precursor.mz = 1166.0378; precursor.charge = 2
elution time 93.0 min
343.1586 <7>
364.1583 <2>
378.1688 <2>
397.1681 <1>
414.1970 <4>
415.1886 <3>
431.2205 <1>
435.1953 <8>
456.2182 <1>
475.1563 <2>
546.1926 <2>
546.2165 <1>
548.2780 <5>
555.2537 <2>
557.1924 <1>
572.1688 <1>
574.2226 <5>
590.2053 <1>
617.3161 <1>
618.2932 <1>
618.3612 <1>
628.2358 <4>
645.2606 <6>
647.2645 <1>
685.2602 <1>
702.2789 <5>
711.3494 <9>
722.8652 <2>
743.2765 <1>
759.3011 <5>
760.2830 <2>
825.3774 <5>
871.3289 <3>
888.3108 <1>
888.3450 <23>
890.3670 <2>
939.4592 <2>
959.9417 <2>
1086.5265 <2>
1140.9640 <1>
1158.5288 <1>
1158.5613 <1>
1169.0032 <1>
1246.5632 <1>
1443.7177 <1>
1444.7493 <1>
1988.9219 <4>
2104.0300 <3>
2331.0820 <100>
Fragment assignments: y3 364.1583, y4 435.1953, y5 548.2780, y6 711.3494, y8 939.4592, y9 1086.5265, y12 1443.7177, y18 1988.9219, b3 343.1586, b4 414.1970, b5 574.2226, b6 645.2606, b7 702.2789, b8 759.3011, b9 888.3450, b4-NH3 397.1681, b5-NH3 557.1924, b6-NH3 628.2358, b7-NH3 685.2602, b9-NH3 871.3289, PLFFL internal 618.3612
Interpretation: NDIAC(cam)AGGEPLFFLDYIAC(cam)GK (prob. 0.99)
Modified residues: carbamidomethylation on C5 and carbamidomethylation on C19
Elemental formula: C104H155N25O32S2
Monoisotopic mass: 2330.0711 Da
Order taken from the database: N1-I3, P10-F12, L14-D15, C19-K21

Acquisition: Proteolysis was carried out with trypsin.